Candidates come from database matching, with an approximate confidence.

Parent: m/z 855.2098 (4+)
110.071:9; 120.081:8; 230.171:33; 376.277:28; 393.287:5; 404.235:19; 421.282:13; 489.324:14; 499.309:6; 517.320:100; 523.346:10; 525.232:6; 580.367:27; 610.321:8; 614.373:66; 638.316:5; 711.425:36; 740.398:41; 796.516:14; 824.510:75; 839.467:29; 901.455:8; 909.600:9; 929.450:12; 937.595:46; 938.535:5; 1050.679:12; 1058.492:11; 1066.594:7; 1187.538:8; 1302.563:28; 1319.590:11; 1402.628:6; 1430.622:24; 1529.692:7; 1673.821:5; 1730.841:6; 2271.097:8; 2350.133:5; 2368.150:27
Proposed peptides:
  [TMT6plex]-SSLPPLLIPPSENLGPHEEDQVVC[Carbamidomethyl]GFK[TMT6plex]	almost certain
Modifications: a TMT 6/10/11-plex tag on the N-terminus, carbamidomethylation on C24 and a TMT 6/10/11-plex tag on K27; Chemical formula: C148[13C]8H247N35[15N]2O46S; Error: +1.3 ppm; Intensity explained: 84%; Bonds covered: 17 of 26; Source protein: ERBB receptor feedback inhibitor 1 (ERRFI1, Q9UJM3); Residues: 90-116; Organism: Homo sapiens; Order taken from the database: S1-S2, P10-L14, P16-D20
Ion assignments: {"517.320": "b3", "824.510": "b6", "614.373": "b4", "937.595": "b7", "740.398": "y4", "711.425": "b5", "230.171": "tag ion", "839.467": "y5", "376.277": "y1", "580.367": "y3", "2368.150": "y19", "404.235": "b2", "796.516": "a6", "489.324": "a3", "421.282": "int. LPPL", "1050.679": "b8", "523.346": "y2", "909.600": "a7", "110.071": "Imm-H", "2271.097": "y18", "120.081": "Imm-F", "1066.594": "y7", "525.232": "int. PPSEN", "1730.841": "y13", "499.309": "b3-H2O", "638.316": "int. PPSENL", "1673.821": "y12", "2350.133": "y19-H2O", "938.535": "y6"}

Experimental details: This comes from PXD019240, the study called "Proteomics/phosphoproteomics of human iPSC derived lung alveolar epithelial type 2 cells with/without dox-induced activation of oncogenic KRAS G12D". Sampled organism(s): Homo sapiens. The sample: strain: iPSC line with NKX2-1 GFP and SFTPC tdTomato reporters; material: iPSC-derived alveolar epithelial type 2 cells; genotype: doxycycline-inducible KRAS G12D in AAVS1; extract: whole proteome; tmt mix: doxycycline vs vehicle. Protease: trypsin. Data acquired on Q Exactive HF-X. Fragment peaks have been charge-reduced to 1+ wherever their charge could be determined.